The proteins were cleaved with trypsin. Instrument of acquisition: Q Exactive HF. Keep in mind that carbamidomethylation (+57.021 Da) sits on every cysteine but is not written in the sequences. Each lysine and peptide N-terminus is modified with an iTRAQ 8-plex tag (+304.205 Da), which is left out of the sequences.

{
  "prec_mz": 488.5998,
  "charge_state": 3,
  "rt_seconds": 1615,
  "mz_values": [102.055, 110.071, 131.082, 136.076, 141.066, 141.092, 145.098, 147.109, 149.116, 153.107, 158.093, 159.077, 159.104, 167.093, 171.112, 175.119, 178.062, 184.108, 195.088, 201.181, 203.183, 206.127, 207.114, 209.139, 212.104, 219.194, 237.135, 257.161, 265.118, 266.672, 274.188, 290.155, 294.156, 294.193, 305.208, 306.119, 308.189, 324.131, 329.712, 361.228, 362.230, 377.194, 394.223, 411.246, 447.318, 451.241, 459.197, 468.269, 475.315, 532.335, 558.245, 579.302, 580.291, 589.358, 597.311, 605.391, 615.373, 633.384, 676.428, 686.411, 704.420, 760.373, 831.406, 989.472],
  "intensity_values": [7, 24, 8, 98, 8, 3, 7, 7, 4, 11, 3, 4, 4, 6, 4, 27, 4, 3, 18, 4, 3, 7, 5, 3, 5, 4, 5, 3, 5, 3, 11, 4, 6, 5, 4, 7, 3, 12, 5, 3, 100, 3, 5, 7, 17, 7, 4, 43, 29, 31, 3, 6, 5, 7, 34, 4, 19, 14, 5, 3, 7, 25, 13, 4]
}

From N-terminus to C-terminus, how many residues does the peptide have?
The peptide is 11 residues long.

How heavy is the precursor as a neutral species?
1462.778 Da, where the mass equals 3 times (m/z − 1.00728).

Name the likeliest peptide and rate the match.
GIGTAYEGHVR (confidence 0.99)

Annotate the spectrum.
362.23 -> b1; 136.08 -> Y immonium; 468.27 -> y4; 597.31 -> y5; 532.34 -> b3; 475.32 -> b2; 175.12 -> y1; 760.37 -> y6; 110.07 -> H immonium; 615.37 -> b4-H2O; 195.09 -> int(GH); 447.32 -> a2; 633.38 -> b4; 831.41 -> y7; 324.13 -> int(EGH); 274.19 -> y2; 141.07 -> int(GT-H2O); 131.08 -> int(GT-CO); 206.13 -> y3²⁺; 704.42 -> b5; 306.12 -> int(EGH-H2O); 451.24 -> y4-NH3; 411.25 -> y3; 102.06 -> E immonium; 294.16 -> int(GHV); 167.09 -> int(GH-CO); 579.30 -> y5-H2O; 580.29 -> y5-NH3; 676.43 -> a5; 394.22 -> y3-NH3; 237.14 -> int(HV); 159.08 -> int(GT); 171.11 -> int(IG); 290.16 -> y5-H2O²⁺; 605.39 -> a4; 989.47 -> y9; 686.41 -> b5-H2O; 257.16 -> y2-NH3; 158.09 -> y1-NH3; 209.14 -> int(HV-CO)